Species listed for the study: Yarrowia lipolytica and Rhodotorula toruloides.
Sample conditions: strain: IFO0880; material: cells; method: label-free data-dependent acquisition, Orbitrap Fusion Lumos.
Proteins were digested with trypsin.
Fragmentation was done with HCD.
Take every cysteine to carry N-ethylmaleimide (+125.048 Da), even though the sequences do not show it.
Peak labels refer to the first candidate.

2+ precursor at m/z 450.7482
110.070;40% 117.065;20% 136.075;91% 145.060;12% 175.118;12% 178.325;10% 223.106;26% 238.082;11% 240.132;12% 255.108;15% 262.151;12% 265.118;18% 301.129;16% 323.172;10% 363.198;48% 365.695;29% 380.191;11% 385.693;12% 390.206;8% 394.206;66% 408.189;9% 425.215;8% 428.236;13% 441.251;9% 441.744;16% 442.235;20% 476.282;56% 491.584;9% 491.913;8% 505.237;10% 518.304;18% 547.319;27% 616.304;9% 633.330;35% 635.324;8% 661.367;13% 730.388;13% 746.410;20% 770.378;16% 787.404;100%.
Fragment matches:
175.118	y1
240.132	b3
255.108	int(S[Dehydrated]NA)
262.151	y2
363.198	y3
365.695	y7++
385.693	y8-NH3++
394.206	y8++
408.189	b5-NH3
425.215	b5
441.744	precursor-H2O++
442.235	precursor-NH3++
476.282	y4
547.319	y5
661.367	y6
730.388	y7
770.378	y8-NH3
787.404	y8
Best match: IGS[Dehydrated]NALTSR
Confidence: 0.90
Molecular formula: C37H65N13O13 | Theoretical neutral mass: 899.4825 Da | Explained intensity: 54% | Precursor neutral mass: 899.482 Da